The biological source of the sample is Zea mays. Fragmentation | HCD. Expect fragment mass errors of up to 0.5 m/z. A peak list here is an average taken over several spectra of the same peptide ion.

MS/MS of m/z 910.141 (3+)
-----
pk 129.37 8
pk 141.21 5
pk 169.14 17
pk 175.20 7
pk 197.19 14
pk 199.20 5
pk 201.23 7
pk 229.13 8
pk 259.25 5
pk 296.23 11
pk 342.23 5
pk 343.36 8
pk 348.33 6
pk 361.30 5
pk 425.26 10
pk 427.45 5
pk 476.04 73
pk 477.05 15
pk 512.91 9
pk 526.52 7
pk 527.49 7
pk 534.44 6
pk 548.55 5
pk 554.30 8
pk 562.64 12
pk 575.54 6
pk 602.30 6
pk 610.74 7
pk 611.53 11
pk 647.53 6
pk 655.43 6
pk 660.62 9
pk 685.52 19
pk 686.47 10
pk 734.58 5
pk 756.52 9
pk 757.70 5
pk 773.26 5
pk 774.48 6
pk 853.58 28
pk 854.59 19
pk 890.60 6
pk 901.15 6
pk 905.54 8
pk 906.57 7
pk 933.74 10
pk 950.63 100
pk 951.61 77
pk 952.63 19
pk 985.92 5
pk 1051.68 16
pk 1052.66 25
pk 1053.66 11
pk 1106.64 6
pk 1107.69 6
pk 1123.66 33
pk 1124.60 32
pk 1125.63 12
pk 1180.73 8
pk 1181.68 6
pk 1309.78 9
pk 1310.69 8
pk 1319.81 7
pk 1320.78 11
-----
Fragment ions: 175.20 y1; 343.36 y6++ or y3-H2O; 348.33 b3; 361.30 y3; 427.45 y8++; 476.04 y9++; 526.52 y10++; 534.44 b4; 611.53 b11++; 647.53 b5; 655.43 y12++; 685.52 y6; 686.47 y6 iso1; 734.58 b6; 756.52 y7; 757.70 y7 iso1; 853.58 y8; 854.59 y8 iso1; 906.57 b8; 950.63 y9; 951.61 y9 iso1; 1051.68 y10; 1106.64 b10-H2O; 1180.73 y11; 1181.68 y11 iso1; 1309.78 y12; 1310.69 y12 iso1; 1320.78 b12
Interpretation: PLHWLSGN(deam)FAPVVEETPPAPNLSVR (0.98)
Mods: deamidation on N8
Molecular formula: C126H190N32O36
Calculated monoisotopic mass: 2727.4021 Da
Intensity explained: 57%